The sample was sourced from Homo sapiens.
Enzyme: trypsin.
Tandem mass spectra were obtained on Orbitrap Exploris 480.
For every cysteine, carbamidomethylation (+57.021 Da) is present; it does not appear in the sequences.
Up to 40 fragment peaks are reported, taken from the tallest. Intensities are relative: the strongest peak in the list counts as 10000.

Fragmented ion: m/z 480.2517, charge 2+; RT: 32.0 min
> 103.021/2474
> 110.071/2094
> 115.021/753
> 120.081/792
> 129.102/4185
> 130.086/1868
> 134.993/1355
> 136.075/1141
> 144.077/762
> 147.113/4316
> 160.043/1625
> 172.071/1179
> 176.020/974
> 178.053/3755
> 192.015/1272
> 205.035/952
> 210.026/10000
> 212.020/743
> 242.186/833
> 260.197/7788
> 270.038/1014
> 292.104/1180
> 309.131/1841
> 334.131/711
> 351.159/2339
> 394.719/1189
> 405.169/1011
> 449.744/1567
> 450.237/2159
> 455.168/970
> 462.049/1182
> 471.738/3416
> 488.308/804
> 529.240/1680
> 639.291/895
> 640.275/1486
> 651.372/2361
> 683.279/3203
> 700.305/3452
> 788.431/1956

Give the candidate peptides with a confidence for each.
(carb)-QHYIDLK
How sure: strong, 85%
Close rivals: something else - very weak, 15%

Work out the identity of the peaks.
mz,ion
110.07,H immonium
129.10,y(1)-H2O
130.09,y(1)-NH3
136.08,Y immonium
144.08,a(1)
147.11,y(1)
172.07,b(1)
242.19,y(2)-H2O
260.20,y(2)
292.10,b(2)-NH3
309.13,b(2)
394.72,y(6)++
455.17,b(3)-NH3
471.74,prec-NH3++
488.31,y(4)
529.24,internal HYID
651.37,y(5)
683.28,b(5)-NH3
700.31,b(5)
788.43,y(6)

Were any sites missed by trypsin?
The peptide contains none.